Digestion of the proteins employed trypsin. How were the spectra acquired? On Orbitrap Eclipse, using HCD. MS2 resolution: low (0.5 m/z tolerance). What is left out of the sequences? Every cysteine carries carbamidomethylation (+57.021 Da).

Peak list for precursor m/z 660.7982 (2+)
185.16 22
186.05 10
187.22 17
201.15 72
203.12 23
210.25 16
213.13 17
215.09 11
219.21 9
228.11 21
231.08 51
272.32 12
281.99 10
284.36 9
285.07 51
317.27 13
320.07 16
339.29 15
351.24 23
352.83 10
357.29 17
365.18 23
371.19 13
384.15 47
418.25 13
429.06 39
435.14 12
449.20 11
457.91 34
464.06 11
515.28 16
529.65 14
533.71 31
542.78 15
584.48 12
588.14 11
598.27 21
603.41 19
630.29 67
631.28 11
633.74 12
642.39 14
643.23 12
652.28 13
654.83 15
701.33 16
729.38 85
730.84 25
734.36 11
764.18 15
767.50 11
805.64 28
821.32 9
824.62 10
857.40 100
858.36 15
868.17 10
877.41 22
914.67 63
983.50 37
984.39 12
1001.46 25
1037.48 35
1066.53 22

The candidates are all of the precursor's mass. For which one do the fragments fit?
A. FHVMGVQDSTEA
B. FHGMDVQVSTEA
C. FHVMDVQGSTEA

C fits best.

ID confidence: 99%
Peaks accounted for: 219.21 (y2), 320.07 (y3), 464.06 (y5), 285.07 (b2), 384.15 (b3), 515.28 (b4), 630.29 (b5), 729.38 (b6), 857.40 (b7), 457.91 (b8^2), 1001.46 (b9), 983.50 (b9-H2O), 701.33 (a6), 631.28 (b5 13C), 858.36 (b7 13C)